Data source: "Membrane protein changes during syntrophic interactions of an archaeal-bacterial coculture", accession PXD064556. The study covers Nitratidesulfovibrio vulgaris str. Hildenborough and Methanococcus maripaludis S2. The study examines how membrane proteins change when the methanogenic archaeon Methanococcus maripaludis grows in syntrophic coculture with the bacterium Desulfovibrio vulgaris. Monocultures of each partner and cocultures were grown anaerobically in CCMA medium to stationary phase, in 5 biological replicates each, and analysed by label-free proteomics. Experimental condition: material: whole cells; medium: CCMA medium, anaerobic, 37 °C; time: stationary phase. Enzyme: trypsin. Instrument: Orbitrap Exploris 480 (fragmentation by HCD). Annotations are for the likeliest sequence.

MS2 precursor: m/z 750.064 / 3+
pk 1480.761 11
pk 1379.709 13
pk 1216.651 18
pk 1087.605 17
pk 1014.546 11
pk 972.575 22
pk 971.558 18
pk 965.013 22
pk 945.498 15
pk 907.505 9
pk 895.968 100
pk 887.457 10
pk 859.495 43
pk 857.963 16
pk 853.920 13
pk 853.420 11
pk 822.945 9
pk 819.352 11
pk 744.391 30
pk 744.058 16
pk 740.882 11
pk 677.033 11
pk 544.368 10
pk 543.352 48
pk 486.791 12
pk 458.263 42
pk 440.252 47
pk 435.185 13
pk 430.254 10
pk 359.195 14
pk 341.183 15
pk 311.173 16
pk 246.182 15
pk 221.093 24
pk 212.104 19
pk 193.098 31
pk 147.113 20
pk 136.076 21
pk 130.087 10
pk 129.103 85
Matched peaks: [(147.113, "y1 +K"), (246.182, "y2 +V"), (859.495, "y8"), (430.254, "y8^2"), (972.575, "y9 +I"), (486.791, "y9^2"), (1087.605, "y10 +D"), (1216.651, "y11 +E"), (1379.709, "y12 +Y"), (1480.761, "y13 +T"), (740.882, "y13^2"), (895.968, "y16^2 +PNV"), (945.498, "y17^2 +V"), (359.195, "b3 +ETK"), (458.263, "b4 +V"), (129.103, "y1-H2O"), (130.087, "y1-NH3"), (887.457, "y16-NH3^2"), (341.183, "b3-H2O"), (440.252, "b4-H2O"), (744.058, "precursor-H2O^3"), (744.391, "precursor-NH3^3"), (212.104, "int. PN"), (311.173, "int. VPN"), (136.076, "immonium Y")]
Top hit: ETKVPNVTYEDIGGLKEEVK, firm
Modifications: none; Molecular formula: C99H162N24O35; Theoretical neutral mass: 2247.1634 Da; Share of listed intensity explained: 71%; Bonds covered: 10 of 19; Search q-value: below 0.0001; Protein match: CDC48 cell division cycle protein family member (MMP0176, Q6M0U2); Position in protein: 168-187; Taxon: Methanococcus maripaludis; Neutral mass: 2247.170 Da